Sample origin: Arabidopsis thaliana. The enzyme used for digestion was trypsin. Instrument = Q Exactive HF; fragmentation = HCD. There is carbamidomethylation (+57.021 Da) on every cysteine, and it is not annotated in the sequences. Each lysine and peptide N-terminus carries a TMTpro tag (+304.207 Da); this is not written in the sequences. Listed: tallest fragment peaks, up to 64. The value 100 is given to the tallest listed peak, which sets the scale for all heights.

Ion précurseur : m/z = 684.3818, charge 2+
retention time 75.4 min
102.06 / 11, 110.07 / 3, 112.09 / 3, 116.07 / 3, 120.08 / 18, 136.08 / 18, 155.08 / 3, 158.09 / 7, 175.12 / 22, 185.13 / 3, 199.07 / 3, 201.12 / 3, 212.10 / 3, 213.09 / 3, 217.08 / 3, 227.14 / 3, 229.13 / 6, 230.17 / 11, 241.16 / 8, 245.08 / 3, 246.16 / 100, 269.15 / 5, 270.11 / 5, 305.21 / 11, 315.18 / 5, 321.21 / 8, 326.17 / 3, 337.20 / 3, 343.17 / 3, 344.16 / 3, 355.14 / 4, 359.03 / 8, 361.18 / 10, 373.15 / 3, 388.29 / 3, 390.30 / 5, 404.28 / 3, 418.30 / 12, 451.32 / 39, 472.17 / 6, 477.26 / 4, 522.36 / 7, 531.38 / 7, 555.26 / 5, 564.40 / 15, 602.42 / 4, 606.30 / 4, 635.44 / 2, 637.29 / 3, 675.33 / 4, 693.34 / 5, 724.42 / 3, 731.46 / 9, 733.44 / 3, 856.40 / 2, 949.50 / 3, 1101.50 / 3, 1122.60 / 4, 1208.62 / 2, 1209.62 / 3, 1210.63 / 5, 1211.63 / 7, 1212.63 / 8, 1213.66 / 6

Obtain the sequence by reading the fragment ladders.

The neutral mass is 1366.749 Da for the 2+ precursor at m/z 684.3818.

The y ions, taken from the C-terminus, build up from water plus a proton (19.018):
y1 175.12: +156.10 = R
y2 246.16: +71.04 = A
y3 361.18: +115.02 = possibly D
y5 637.29: +276.11 = a gap consistent with E + F
Whole peptide (MH+) minus the last y ion: 730.47 = an unassigned stretch

The b series goes from the N-terminus, and its starting value is a proton (1.007):
b1 418.30: +417.29 = L/I with the terminal +304.21
b2 531.38: +113.08 = L/I
b3 602.42: +71.04 = A
b4 731.46: +129.04 = E
b? 1122.60: +391.14 = an unassigned stretch
Step from the final b ion to the whole peptide (MH+ - H2O): 227.15 = a gap consistent with A + R, or L/I + N, or Q + V

Putting the steps together: LLAE[276.11][115.02]AR. This is not a full sequence. L stands for leucine or isoleucine, which have the same mass.

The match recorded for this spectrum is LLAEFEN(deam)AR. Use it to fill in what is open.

276.11 = FE (calculated 276.111)
115.02 = N(deam) (calculated 115.027)
The peptide's calculated mass is 1366.742 Da.

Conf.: high, 99%
Peak assignments: imm E (102.06), imm R-NH3 (112.09), imm F (120.08), y1-NH3 (158.09), y1 (175.12), int LA (185.13), int EN(deam)-CO (217.08), y2-NH3 (229.13), int EN(deam) (245.08), y2 (246.16), tag ion (305.21), y3-H2O (343.17), y3-NH3 (344.16), y3 (361.18), a1 (390.30), b1 (418.30), b2 (531.38), b3 (602.42), y5 (637.29), b4 (731.46), b7 (1122.60)